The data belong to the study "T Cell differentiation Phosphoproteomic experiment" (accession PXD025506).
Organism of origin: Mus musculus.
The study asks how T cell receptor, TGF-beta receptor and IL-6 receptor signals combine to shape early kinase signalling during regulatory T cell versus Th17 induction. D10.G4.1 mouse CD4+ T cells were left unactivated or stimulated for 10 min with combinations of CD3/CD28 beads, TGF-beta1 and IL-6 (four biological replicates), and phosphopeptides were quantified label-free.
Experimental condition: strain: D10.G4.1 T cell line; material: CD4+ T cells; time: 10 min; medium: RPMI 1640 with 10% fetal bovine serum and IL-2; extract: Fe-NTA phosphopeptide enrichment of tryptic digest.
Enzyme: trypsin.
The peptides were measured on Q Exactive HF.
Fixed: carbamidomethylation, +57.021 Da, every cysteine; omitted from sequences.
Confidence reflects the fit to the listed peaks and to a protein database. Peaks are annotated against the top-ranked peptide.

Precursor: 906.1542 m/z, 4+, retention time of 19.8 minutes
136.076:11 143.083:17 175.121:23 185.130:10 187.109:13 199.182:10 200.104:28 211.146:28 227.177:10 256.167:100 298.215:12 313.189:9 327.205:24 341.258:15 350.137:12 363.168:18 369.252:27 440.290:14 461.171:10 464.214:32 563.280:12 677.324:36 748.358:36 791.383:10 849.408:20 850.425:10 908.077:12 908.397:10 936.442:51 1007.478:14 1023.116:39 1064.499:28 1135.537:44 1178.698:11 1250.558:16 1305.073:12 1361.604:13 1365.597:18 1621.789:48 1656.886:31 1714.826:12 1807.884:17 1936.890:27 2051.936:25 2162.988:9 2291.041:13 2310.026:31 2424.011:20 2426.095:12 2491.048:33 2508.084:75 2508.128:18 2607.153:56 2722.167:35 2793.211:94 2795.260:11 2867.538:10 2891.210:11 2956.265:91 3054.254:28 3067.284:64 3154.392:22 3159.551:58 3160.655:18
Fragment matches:
175.12  y1 +R
464.21  y4 +SSD
563.28  y5 +V
677.32  y6 +N
748.36  y7 +A
849.41  y8 +T
936.44  y9 +S
1007.48  y10 +A
1064.50  y11 +G
1135.54  y12 +A
1250.56  y13 +D
1365.60  y14 +D
1621.79  y16 +KK
1807.88  y18 +AD
1936.89  y19 +E
2051.94  y20 +D
2310.03  y22 +EE
2891.21  y27
3054.25  y28 +Y
143.08  b2 +AA
256.17  b3 +L
369.25  b4 +L
440.29  b5 +A
2162.99  y21-H2O
2508.08  y24-H3PO4
2607.15  y25-H3PO4
2722.17  y26-H3PO4
1361.60  y26-H3PO4^2+
2793.21  y27-H3PO4
2956.27  y28-H3PO4
341.26  a4
185.13  internal AL
187.11  internal VS
199.18  internal LL-CO
200.10  internal AQ
227.18  internal LL
298.22  internal ALL
313.19  internal LAQ
350.14  internal YAD
363.17  internal AQY
136.08  Y immonium
Assignment: AALLAQYADVT(ph)DEEDEADKKDDAGASTANVSSDR
Reliability: high, 95%
Not ruled out: AALLAQY(ph)ADVTDEEDEADKKDDAGASTANVSSDR, very low, 5%
Too few site-determining ions to place the modification firmly.
PTMs: phosphorylation on T11; Formula: C144H230N41O66P; Protein: Coiled-coil domain-containing protein 43 (Ccdc43, Q9CR29); Protein positions: 127-160; Measured neutral mass: 3620.588 Da; Order not shown by the fragments: A8-D12, A17-D18, S31-D33